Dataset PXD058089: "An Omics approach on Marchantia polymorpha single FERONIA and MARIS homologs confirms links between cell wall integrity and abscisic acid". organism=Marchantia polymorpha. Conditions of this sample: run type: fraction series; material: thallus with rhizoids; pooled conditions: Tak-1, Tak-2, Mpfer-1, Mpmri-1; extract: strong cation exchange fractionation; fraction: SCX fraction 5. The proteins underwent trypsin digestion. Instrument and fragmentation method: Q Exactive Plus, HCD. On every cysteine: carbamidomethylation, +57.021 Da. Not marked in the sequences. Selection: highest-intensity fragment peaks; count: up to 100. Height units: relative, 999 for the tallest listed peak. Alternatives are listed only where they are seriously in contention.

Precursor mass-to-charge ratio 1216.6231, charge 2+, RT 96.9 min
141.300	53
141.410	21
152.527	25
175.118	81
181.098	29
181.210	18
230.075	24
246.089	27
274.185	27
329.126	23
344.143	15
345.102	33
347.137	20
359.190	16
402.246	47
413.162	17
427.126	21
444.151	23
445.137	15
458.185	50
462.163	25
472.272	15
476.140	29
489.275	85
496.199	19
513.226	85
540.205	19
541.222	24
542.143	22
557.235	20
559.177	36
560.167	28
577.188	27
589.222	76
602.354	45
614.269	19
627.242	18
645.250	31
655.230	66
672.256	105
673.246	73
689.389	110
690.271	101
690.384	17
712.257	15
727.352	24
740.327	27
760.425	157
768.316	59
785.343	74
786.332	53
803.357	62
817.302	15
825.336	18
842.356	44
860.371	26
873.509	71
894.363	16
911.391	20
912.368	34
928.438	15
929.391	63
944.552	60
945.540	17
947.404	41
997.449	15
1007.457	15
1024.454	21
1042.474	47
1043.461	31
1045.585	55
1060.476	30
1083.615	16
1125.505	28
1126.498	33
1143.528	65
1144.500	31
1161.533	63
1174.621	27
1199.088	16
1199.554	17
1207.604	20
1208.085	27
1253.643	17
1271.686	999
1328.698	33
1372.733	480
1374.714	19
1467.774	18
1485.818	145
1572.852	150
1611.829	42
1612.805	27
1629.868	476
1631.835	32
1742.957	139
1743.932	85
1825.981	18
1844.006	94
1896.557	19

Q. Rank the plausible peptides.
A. LDDNMTLGSLTPETAIASLSGAVR 0.99

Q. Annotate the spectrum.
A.
ion	m/z
y1	175.118
DN internal	230.075
NM internal	246.089
y2	274.185
NMT-18 internal	329.126
b3	344.143
DDN internal	345.102
NMT internal	347.137
TLGS internal	359.190
y4	402.246
b4	458.185
DNMT internal	462.163
DDNM internal	476.140
y5	489.275
b5	589.222
y6	602.354
b6-18	672.256
b6-17	673.246
y7	689.389
b6	690.271
y8	760.425
b7-18	785.343
b7-17	786.332
b7	803.357
b8-18	842.356
b8	860.371
y9	873.509
b9-18	929.391
y10	944.552
b9	947.404
b10-18	1042.474
b10-17	1043.461
y11	1045.585
b10	1060.476
b11-18	1143.528
b11-17	1144.500
b11	1161.533
y12	1174.621
precursor-18(2+)	1207.604
precursor-17(2+)	1208.085
y13	1271.686
y14	1372.733
y15	1485.818
y16	1572.852
y17	1629.868
y18	1742.957
y19-18	1825.981
y19	1844.006